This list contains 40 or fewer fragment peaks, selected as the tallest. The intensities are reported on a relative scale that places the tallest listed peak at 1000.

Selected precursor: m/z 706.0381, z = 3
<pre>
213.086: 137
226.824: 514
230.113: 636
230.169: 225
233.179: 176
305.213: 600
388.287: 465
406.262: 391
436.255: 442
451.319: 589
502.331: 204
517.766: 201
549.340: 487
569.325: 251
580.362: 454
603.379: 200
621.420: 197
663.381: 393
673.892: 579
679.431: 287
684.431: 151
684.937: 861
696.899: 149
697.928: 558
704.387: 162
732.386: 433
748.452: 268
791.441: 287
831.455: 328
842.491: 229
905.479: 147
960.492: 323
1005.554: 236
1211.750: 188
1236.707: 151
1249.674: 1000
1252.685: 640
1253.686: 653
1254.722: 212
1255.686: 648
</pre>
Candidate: (+304.21)-MINQNETMTSK(+304.21)PN (confident)
Mods: a TMTpro tag on the N-terminus and a TMTpro tag on K11
Molecular formula: C76[13C]14H152N20[15N]4O29S2
Calculated monoisotopic mass: 2115.0950 Da
Precursor error: -1.2 ppm
Matched intensity: 21%
Protein's organism: Bdellovibrio bacteriovorus
Measured neutral mass: 2115.092 Da
Cleavage: one end was not made by the enzyme
Residues the ladder does not order: E6-K11, P12-N13
Annotated peaks:
<pre>
213.086: 137 [y2-NH3]
226.824: 514 [?]
230.113: 636 [y2]
230.169: 225 [?]
233.179: 176 [?]
305.213: 600 [tag ion]
388.287: 465 [?]
406.262: 391 [?]
436.255: 442 [b1]
451.319: 589 [?]
502.331: 204 [?]
517.766: 201 [?]
549.340: 487 [b2]
569.325: 251 [?]
580.362: 454 [?]
603.379: 200 [?]
621.420: 197 [?]
663.381: 393 [b3]
673.892: 579 [?]
679.431: 287 [?]
684.431: 151 [?]
684.937: 861 [?]
696.899: 149 [?]
697.928: 558 [?]
704.387: 162 [?]
732.386: 433 [?]
748.452: 268 [?]
791.441: 287 [b4]
831.455: 328 [?]
842.491: 229 [?]
905.479: 147 [b5]
960.492: 323 [?]
1005.554: 236 [?]
1211.750: 188 [?]
1236.707: 151 [?]
1249.674: 1000 [?]
1252.685: 640 [?]
1253.686: 653 [?]
1254.722: 212 [?]
1255.686: 648 [?]
</pre>

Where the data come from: Protease for the digest: trypsin. Data acquired on Orbitrap Fusion Lumos.